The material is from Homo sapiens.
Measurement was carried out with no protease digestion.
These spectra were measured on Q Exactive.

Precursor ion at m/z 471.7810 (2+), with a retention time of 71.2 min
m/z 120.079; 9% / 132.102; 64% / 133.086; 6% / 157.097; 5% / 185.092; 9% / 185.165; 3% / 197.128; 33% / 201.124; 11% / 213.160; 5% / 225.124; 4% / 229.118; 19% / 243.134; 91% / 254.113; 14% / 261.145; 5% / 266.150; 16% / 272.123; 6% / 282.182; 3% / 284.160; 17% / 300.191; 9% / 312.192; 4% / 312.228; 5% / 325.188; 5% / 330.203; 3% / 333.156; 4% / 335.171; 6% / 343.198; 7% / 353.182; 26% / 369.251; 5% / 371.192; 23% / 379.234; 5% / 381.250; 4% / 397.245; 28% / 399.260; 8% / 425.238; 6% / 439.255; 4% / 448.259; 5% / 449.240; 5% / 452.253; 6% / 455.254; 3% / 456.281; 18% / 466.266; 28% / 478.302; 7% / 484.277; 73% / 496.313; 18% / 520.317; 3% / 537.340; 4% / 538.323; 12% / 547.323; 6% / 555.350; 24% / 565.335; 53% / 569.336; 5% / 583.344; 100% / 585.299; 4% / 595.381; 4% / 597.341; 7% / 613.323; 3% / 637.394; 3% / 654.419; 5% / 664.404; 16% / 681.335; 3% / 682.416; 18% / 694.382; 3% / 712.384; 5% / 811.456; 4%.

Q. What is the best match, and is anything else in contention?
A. SPSVLVVEL [high]

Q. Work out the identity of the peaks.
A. 132.102: y1, 157.097: a2, 185.092: b2, 185.165: internal VL-28, 201.124: internal VE-28, 213.160: internal VL, 229.118: internal VE, 243.134: y2-18, 254.113: b3-18, 261.145: y2, 266.150: internal PSV-18, 272.123: b3, 282.182: internal SVL-18, 284.160: internal PSV, 300.191: internal SVL, 312.228: internal VLV, 343.198: a4, 353.182: b4-18, 371.192: b4, 397.245: internal PSVL, 399.260: internal SVLV, 456.281: a5, 466.266: b5-18, 484.277: b5, 496.313: internal PSVLV, 555.350: a6, 565.335: b6-18, 583.344: b6, 595.381: internal PSVLVV, 654.419: a7, 664.404: b7-18, 682.416: b7, 811.456: b8

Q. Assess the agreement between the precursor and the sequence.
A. From the calculated m/z, 471.7790, an error of +4.3 ppm follows.